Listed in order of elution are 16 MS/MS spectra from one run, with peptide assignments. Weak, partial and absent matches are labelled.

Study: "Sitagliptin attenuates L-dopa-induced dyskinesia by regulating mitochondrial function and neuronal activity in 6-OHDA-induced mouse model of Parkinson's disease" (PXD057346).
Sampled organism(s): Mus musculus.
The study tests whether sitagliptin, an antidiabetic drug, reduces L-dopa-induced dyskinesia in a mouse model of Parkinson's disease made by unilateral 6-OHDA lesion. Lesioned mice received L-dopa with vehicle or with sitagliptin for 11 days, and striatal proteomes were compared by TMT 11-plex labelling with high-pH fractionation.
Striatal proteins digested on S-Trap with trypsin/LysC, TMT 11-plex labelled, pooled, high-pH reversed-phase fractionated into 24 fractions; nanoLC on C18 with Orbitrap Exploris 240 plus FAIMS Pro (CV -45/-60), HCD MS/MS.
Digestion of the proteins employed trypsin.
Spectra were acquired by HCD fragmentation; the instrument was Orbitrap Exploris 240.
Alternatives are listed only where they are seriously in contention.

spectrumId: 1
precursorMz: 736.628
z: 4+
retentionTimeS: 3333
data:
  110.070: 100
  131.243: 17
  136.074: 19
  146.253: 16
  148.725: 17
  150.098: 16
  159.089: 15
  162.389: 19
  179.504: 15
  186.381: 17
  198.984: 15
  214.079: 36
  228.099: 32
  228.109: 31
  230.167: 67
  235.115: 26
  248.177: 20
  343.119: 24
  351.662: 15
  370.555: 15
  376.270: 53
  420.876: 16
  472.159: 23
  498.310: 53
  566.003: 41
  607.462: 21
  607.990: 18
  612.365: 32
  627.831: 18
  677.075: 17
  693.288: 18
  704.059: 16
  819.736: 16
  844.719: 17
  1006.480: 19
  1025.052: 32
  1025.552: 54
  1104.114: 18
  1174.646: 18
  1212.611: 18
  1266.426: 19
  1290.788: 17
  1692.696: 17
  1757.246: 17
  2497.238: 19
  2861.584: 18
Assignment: unassigned

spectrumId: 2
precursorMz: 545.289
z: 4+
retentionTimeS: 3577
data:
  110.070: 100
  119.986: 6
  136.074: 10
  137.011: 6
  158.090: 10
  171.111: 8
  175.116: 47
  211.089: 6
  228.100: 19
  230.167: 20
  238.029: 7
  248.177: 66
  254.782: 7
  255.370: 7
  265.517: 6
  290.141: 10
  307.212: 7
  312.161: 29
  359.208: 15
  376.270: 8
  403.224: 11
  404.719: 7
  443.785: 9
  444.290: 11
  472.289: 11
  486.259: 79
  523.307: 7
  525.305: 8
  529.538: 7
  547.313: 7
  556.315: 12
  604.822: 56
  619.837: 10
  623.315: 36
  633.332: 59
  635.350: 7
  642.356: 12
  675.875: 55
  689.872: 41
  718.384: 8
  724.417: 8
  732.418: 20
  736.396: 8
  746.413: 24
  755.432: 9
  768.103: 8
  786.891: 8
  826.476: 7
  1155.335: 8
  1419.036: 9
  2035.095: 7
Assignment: no confident match

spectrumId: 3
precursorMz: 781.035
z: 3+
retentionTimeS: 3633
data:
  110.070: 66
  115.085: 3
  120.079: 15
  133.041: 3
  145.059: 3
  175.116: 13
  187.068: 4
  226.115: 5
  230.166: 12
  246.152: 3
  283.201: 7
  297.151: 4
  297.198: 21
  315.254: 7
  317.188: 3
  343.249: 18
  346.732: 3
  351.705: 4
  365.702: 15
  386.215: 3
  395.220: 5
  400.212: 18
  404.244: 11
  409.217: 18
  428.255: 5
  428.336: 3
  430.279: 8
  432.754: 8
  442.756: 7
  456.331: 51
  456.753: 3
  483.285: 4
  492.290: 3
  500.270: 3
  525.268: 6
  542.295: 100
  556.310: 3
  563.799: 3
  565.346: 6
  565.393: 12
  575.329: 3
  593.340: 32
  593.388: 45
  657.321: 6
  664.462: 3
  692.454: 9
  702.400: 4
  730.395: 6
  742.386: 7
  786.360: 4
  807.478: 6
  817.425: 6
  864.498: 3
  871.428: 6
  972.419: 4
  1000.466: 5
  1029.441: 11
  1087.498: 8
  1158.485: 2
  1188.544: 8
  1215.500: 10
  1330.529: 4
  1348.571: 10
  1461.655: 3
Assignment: unidentified

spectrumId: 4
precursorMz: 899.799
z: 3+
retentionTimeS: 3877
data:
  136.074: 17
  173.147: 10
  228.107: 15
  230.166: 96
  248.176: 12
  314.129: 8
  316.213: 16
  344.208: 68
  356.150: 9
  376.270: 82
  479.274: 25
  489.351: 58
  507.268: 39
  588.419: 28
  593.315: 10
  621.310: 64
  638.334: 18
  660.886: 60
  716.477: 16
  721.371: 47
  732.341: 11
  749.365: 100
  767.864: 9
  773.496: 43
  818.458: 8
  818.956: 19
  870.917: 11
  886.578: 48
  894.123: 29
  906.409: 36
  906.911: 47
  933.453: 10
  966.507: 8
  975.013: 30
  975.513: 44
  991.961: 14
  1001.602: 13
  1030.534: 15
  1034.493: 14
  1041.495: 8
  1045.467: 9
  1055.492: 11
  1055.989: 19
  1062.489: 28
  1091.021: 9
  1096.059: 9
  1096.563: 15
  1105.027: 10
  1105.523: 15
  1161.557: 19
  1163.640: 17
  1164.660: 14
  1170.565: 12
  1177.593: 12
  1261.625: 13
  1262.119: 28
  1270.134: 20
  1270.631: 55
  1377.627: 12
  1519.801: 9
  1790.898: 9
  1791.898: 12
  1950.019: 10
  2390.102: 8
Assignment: (tmt)-NYNQPSEVTDRYDLGQVIK(tmt)
ID confidence: almost certain
Monoisotopic mass: 2696.4175 Da
Protein: CaM kinase-like vesicle-associated protein (Camkv, Q3UHL1)
Position in protein: 13-31
Order not shown by the fragments: P5-S6, T9-D10
Peak assignments: imm. Y at 136.07, cleaved tag at 230.17, internal PSE at 314.13, a1 at 316.21, b1 at 344.21, y1 at 376.27, a2 at 479.27, y2 at 489.35, b2 at 507.27, y3 at 588.42, a3 at 593.32, b3 at 621.31, y9++ at 660.89, y4 at 716.48, a4 at 721.37, b4-NH3 at 732.34, b4 at 749.37, y5 at 773.50, y12++ at 818.46, y6 at 886.58, precursor-NH3+++ at 894.12, b13++ at 906.41, b13++ 13C at 906.91, b6 at 933.45, y15-NH3++ at 966.51, y15++ at 975.01, y15++ 13C at 975.51, y7 at 1001.60, y16-NH3++ at 1030.53, a7 at 1034.49, b7-NH3 at 1045.47, b16++ at 1055.49, b16++ 13C at 1055.99, b7 at 1062.49, y17++ at 1096.06, y17++ 13C at 1096.56, b17++ at 1105.03, b17++ 13C at 1105.52, b8 at 1161.56, y8 at 1164.66, y18++ at 1177.59, b10 at 1377.63, y11-NH3 at 1519.80

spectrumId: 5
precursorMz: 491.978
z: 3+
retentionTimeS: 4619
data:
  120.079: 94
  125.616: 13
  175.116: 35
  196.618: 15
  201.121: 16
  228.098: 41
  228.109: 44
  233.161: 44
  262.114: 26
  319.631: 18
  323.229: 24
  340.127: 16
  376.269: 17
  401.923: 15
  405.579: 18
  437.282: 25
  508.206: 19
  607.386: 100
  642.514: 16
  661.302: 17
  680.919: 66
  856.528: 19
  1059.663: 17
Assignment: unassigned

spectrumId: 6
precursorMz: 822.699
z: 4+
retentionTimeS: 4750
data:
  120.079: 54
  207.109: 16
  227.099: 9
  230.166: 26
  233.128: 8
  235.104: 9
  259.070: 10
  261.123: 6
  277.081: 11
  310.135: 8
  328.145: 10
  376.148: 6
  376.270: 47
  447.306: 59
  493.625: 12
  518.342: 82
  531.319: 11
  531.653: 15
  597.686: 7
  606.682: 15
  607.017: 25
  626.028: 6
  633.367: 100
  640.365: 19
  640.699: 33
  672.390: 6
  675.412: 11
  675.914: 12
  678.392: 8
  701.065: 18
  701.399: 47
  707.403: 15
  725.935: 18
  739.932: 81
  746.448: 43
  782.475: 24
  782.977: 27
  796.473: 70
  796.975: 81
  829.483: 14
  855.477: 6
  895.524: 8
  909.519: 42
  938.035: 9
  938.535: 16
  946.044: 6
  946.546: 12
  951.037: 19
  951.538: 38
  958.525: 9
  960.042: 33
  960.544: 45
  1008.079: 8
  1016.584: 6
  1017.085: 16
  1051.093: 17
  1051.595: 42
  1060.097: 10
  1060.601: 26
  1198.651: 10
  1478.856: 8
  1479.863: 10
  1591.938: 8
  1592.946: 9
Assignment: (tmt)-FK(tmt)K(tmt)EEEIPETISFEM(ox)LDAAK(tmt)
ID confidence: almost certain
Monoisotopic mass: 3286.8182 Da
Protein: Protein FAM162A (Fam162a, Q9D6U8)
Position in protein: 78-97
Order not shown by the fragments: F1-E5, P8-E9, F13-M15
Peak assignments: imm. F at 120.08, internal SF-CO at 207.11, internal PE at 227.10, cleaved tag at 230.17, internal M(ox)L-CO at 233.13, internal SF at 235.10, internal EM(ox)-H2O at 259.07, internal M(ox)L at 261.12, internal EM(ox) at 277.08, internal PET-H2O at 310.14, internal PET at 328.15, internal M(ox)LD at 376.15, y1 at 376.27, y2 at 447.31, b6+++ at 493.63, y3 at 518.34, b7+++ at 531.32, b7+++ 13C at 531.65, b9+++ at 606.68, b9+++ 13C at 607.02, y4 at 633.37, b10+++ at 640.37, b10+++ 13C at 640.70, b5++ at 675.41, b5++ 13C at 675.91, b6++ at 739.93, y5 at 746.45, b7++ at 796.47, b7++ 13C at 796.98, y6-CH4SO at 829.48, b9++ at 909.52, b10-H2O++ at 951.04, b10-NH3++ at 951.54, y7-CH4SO at 958.53, b10++ at 960.04, b10++ 13C at 960.54, b11-NH3++ at 1008.08, b11++ at 1016.58, b12-H2O++ at 1051.09, b12-NH3++ at 1051.60, b12++ at 1060.10, b12++ 13C at 1060.60, b6 at 1478.86, b6 13C at 1479.86, b7 at 1591.94, b7 13C at 1592.95

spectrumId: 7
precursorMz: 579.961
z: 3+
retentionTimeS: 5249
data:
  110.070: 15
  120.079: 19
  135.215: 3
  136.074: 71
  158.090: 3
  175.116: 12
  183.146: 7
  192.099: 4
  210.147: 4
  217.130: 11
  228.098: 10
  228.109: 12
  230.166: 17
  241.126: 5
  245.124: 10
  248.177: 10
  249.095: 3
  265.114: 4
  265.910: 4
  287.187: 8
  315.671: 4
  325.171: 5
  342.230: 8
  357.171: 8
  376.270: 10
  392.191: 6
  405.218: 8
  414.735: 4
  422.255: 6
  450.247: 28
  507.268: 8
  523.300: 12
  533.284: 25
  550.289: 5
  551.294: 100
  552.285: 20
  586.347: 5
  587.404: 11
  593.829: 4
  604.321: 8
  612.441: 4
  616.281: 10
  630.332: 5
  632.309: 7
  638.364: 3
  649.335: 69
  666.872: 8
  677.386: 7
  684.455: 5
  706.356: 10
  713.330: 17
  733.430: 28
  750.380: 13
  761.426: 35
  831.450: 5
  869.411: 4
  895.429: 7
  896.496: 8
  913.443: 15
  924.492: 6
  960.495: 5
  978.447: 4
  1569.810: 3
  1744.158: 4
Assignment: (tmt)-GYTPIYTPFFM(ox)R
ID confidence: almost certain
Monoisotopic mass: 1736.8799 Da
Protein: Serine--tRNA ligase, cytoplasmic (Sars1, P26638)
Position in protein: 219-230
Order not shown by the fragments: P4-I5, F9-M11
Peak assignments: imm. F at 120.08, imm. Y at 136.07, y1-NH3 at 158.09, y1 at 175.12, internal PF-CO at 217.13, cleaved tag at 230.17, internal PF at 245.12, internal YT at 265.11, b1 at 287.19, y5-CH4SO++ at 325.17, y5++ at 357.17, internal PFF at 392.19, y3-CH4SO at 405.22, a2 at 422.26, b2 at 450.25, a3 at 523.30, b3-H2O at 533.28, b3 at 551.29, y4-CH4SO at 552.29, y4 at 616.28, b4-H2O at 630.33, y5-CH4SO at 649.34, y5 at 713.33, a5 at 733.43, y6-CH4SO at 750.38, b5 at 761.43, a6 at 896.50, y7-CH4SO at 913.44, b6 at 924.49

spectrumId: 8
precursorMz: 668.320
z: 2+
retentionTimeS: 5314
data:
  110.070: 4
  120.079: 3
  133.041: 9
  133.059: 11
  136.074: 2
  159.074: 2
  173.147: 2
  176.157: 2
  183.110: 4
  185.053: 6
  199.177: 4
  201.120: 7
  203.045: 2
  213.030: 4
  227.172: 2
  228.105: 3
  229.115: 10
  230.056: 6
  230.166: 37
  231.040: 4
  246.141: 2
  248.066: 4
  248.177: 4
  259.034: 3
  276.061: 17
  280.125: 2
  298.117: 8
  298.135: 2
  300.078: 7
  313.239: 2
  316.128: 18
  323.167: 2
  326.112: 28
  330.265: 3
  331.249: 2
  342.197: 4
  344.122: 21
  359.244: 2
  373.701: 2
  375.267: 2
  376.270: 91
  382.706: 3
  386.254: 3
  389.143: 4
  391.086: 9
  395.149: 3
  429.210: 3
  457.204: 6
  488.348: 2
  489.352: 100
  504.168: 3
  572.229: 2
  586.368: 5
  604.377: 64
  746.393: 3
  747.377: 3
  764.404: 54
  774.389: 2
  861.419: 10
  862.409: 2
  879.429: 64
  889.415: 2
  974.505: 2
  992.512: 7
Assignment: unknown

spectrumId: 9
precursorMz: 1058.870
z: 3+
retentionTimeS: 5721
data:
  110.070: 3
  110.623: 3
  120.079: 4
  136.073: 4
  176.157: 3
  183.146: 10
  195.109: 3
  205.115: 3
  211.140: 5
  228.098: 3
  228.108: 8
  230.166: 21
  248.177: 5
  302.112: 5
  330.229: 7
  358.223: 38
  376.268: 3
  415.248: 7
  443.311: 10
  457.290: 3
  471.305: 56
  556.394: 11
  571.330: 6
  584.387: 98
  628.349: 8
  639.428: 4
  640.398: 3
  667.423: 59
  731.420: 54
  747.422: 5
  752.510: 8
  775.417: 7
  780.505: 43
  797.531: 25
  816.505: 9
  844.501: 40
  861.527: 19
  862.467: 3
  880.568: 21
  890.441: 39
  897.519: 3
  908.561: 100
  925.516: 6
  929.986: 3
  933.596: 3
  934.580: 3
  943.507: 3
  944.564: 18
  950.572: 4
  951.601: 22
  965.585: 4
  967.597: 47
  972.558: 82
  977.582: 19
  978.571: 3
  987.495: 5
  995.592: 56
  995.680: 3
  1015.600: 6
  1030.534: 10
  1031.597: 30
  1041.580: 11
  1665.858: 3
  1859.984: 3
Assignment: (tmt)-GAVNGFDPAPPPPGLGSSRPSSAPGM(ox)LPLSV
ID confidence: highly likely
Monoisotopic mass: 3173.6382 Da
Protein: Nuclear distribution protein nudE-like 1 (Ndel1, Q9ERR1)
Position in protein: 315-345
Order not shown by the fragments: G1-A2, A9-L27, P28-L29, S30-V31
Peak assignments: imm. F at 120.08, y2 at 205.12, cleaved tag at 230.17, a2 at 330.23, b2 at 358.22, y4 at 415.25, b3 at 457.29, b4 at 571.33, b5 at 628.35, a6 at 747.42, b6 at 775.42, b7 at 890.44, b8 at 987.50

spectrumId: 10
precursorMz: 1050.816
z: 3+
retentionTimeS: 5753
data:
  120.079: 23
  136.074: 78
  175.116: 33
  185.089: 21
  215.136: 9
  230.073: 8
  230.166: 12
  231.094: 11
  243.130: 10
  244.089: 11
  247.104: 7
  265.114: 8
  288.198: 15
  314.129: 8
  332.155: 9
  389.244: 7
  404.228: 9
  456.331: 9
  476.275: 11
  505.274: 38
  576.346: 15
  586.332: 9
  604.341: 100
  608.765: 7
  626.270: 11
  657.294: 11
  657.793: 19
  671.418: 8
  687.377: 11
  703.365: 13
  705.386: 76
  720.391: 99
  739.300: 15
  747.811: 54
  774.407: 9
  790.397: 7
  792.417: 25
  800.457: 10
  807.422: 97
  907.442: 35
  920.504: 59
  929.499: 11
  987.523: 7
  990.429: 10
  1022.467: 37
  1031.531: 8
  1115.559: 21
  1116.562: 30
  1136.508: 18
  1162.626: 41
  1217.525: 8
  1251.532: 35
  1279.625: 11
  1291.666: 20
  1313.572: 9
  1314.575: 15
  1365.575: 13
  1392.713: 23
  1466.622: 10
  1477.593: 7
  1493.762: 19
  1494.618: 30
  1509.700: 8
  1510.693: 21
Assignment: (tmt)-SSTVTSDDNDNEYTTELELSPFSTIR
ID confidence: almost certain
Monoisotopic mass: 3149.4727 Da
Protein: Prosaposin receptor GPR37 (Gpr37, Q9QY42)
Position in protein: 562-587
Order not shown by the fragments: S1-S2, L17-E18, P21-F22
Peak assignments: imm. F at 120.08, imm. Y at 136.07, y1 at 175.12, internal SP at 185.09, internal TI at 215.14, internal DN at 230.07, cleaved tag at 230.17, internal TE at 231.09, internal EL at 243.13, internal NE at 244.09, internal YT-H2O at 247.10, internal YT at 265.11, y2 at 288.20, internal SPF at 332.16, y3 at 389.24, b2 at 404.23, y4 at 476.28, b3 at 505.27, a4 at 576.35, b4-H2O at 586.33, b4 at 604.34, b5-H2O at 687.38, y6-NH3 at 703.37, b5 at 705.39, y6 at 720.39, b6-H2O at 774.41, y7-NH3 at 790.40, b6 at 792.42, y7 at 807.42, b7 at 907.44, y8 at 920.50, b8 at 1022.47, y9-H2O at 1031.53, b9 at 1136.51, y10 at 1162.63, b10 at 1251.53, y11 at 1291.67, y23-H2O++ at 1314.58, b11 at 1365.58, y12 at 1392.71, a12 at 1466.62, b12-NH3 at 1477.59, y13 at 1493.76, b12 at 1494.62
Further peaks fit a co-eluting peptide: (tmt)-LLSQEEGEYFNVPVPPEGSEGNEELR (3+, m/z 1049.83): b2 at 456.33, b4 at 671.42, b5 at 800.46, b6 at 929.50, y9 at 990.43, b8 at 1115.56, y12 at 1313.57, y14 at 1509.70

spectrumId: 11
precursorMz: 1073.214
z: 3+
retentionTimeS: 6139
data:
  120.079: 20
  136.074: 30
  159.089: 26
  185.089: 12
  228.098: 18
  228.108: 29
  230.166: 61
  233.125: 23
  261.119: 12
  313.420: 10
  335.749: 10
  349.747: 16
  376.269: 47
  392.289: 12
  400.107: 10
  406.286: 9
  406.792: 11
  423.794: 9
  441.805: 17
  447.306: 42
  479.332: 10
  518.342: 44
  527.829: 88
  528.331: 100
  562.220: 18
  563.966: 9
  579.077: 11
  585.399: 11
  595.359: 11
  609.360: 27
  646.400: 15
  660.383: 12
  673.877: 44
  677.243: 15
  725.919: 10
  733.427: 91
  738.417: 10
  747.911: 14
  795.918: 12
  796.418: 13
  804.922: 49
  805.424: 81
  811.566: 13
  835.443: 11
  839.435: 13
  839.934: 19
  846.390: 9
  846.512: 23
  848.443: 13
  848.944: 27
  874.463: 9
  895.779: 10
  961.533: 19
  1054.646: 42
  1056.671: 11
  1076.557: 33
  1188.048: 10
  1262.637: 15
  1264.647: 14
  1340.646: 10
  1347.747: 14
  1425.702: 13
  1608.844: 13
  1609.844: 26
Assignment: no reliable match

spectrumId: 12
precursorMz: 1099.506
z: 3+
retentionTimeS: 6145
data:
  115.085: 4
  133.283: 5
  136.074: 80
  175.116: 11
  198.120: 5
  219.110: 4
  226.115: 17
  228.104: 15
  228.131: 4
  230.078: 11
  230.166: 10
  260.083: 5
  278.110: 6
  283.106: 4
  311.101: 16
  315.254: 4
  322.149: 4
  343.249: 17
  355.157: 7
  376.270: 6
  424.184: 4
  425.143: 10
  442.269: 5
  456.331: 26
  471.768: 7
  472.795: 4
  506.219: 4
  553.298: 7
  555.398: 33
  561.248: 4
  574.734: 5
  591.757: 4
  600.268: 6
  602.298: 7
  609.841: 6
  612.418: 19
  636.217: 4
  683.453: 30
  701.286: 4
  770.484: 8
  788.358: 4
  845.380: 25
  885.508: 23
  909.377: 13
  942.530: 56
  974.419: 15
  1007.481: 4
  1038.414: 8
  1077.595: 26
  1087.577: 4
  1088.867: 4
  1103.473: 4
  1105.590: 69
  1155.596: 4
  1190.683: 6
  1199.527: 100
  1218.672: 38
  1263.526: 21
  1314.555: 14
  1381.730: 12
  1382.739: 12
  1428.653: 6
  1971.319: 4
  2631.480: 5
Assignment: (tmt)-LLVGASDGYLYM(ox)YNLDPQEGGEC(cam)ALM(ox)R
ID confidence: almost certain
Monoisotopic mass: 3295.5402 Da
Protein: WD repeat domain phosphoinositide-interacting protein 2 (Wipi2, Q80W47)
Position in protein: 327-353
Order not shown by the fragments: M12-D16, P17-Q18, G20-L25
Peak assignments: imm. Y at 136.07, y1 at 175.12, internal PQ-CO at 198.12, internal PQ at 226.12, internal NL at 228.13, cleaved tag at 230.17, internal SDG at 260.08, internal YN at 278.11, internal YM(ox)-CO at 283.11, internal YM(ox) at 311.10, a1 at 315.25, y2 at 322.15, b1 at 343.25, internal PQE at 355.16, internal LYM(ox) at 424.18, internal M(ox)YN at 425.14, y4-CH4SO at 442.27, b2 at 456.33, internal YNLD at 506.22, b3 at 555.40, y10-H2O++ at 574.73, y5-CH4SO at 602.30, b4 at 612.42, b5 at 683.45, b6 at 770.48, y7-CH4SO at 788.36, y8-CH4SO at 845.38, b7 at 885.51, y8 at 909.38, b8 at 942.53, y9-CH4SO at 974.42, y9 at 1038.41, a9 at 1077.60, b9-H2O at 1087.58, b9 at 1105.59, a10 at 1190.68, y11-CH4SO at 1199.53, b10 at 1218.67, y11 at 1263.53, y12-CH4SO at 1314.56, b11 at 1381.73, b11 13C at 1382.74

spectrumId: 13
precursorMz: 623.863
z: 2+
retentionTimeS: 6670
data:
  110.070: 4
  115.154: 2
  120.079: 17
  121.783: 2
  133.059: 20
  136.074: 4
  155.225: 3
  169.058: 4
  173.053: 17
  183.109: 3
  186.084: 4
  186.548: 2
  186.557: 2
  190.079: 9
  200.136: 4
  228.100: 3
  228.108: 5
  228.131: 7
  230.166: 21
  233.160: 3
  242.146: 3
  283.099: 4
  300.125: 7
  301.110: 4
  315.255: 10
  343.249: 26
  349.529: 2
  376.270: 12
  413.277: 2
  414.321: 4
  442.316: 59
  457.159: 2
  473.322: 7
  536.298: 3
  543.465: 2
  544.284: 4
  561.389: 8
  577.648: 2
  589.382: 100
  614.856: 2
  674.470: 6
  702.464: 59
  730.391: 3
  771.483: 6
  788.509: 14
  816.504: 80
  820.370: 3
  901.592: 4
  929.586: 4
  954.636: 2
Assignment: no reliable match

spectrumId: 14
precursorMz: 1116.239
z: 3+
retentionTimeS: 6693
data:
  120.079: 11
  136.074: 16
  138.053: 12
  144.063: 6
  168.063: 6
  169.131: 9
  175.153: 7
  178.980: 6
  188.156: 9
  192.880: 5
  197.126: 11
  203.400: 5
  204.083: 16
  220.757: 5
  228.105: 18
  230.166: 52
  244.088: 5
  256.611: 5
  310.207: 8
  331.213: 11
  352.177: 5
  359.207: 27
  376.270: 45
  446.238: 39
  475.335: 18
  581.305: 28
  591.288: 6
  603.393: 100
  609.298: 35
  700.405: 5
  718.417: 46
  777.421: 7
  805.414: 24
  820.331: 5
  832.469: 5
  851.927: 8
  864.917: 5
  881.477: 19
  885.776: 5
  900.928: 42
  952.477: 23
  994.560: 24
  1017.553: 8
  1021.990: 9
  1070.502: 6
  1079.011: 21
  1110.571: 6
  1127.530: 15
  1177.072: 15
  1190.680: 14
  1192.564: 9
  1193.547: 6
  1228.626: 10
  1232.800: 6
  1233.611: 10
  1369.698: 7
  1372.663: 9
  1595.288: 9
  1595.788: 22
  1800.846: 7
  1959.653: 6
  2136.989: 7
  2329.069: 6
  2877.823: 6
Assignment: no reliable match

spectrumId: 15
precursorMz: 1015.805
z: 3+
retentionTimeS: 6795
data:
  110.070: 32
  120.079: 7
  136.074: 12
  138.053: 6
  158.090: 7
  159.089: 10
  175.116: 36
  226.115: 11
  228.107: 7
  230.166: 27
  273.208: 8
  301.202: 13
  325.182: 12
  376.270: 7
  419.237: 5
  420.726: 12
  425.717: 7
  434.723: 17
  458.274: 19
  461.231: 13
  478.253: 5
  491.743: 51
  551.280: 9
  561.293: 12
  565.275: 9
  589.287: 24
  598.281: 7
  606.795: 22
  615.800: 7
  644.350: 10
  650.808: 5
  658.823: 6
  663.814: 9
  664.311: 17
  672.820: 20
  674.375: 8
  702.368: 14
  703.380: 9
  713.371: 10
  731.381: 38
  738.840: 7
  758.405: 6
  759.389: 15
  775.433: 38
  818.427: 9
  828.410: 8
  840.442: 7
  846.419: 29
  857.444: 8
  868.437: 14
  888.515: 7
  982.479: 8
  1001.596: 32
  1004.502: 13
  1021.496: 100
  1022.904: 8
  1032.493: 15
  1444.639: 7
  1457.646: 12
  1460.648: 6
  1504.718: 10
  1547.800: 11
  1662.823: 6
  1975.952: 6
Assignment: (tmt)-LDWSHNFTNMLGYTDPQFTELMR
ID confidence: almost certain
Monoisotopic mass: 3044.4364 Da
Order not shown by the fragments: L1-D2, M10-L11, G12-D15, P16-E20, L21-M22
Peak assignments: imm. H at 110.07, imm. F at 120.08, imm. Y at 136.07, y1-NH3 at 158.09, imm. W at 159.09, y1 at 175.12, internal PQ at 226.12, cleaved tag at 230.17, y3 at 419.24, b5-H2O++ at 425.72, b5++ at 434.72, b2 at 458.27, b6++ at 491.74, b7++ at 565.28, b8-H2O++ at 606.80, b8++ at 615.80, b3 at 644.35, b9-H2O++ at 663.81, b9-NH3++ at 664.31, b9++ at 672.82, b4-H2O at 713.37, b4 at 731.38, a5 at 840.44, b5 at 868.44, b6 at 982.48, y8 at 1021.50, y12 at 1457.65

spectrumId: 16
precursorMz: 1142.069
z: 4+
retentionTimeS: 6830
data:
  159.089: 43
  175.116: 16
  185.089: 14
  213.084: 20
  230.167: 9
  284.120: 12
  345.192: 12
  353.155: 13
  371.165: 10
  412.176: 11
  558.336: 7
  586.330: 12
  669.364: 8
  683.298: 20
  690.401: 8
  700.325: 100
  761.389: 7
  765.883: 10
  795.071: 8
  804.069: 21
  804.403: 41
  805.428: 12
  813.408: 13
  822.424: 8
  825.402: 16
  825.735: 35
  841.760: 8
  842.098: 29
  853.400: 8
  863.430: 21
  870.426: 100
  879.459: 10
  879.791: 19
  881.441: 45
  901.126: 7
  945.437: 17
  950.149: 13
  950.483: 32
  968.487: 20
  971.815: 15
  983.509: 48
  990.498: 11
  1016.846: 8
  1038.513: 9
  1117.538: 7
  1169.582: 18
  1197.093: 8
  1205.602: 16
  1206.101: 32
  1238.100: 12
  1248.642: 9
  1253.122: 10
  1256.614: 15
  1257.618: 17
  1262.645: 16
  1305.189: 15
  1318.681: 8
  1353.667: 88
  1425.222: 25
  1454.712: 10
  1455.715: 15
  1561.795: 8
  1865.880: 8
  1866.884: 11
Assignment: (tmt)-DIQM(ox)PDGIRREEFVQWVELLPDAQTPSWLGLPNNAER
ID confidence: highly likely
Monoisotopic mass: 4564.3012 Da
Protein: Cytoplasmic dynein 1 heavy chain 1 (Dync1h1, Q9JHU4)
Position in protein: 4291-4327
Order not shown by the fragments: I2-Q3, M4-D6, G7-E18, P21-Q24, P32-E36
Peak assignments: imm. W at 159.09, y1 at 175.12, internal PS at 185.09, internal PD at 213.08, cleaved tag at 230.17, internal PDA at 284.12, b1 at 345.19, internal PSW-H2O at 353.16, internal PSW at 371.17, internal PDAQ at 412.18, a3 at 558.34, b3 at 586.33, b4-CH4SO at 669.36, y6-NH3 at 683.30, y6 at 700.33, y7 at 813.41, b18+++ at 825.40, b18+++ 13C at 825.74, y8-NH3 at 853.40, y8 at 870.43, b6-CH4SO at 881.44, b6 at 945.44, y9 at 983.51, y10 at 1169.58, y11 at 1256.61, y11 13C at 1257.62, y12 at 1353.67, y13 at 1454.71, y13 13C at 1455.72, y17 at 1865.88, y17 13C at 1866.88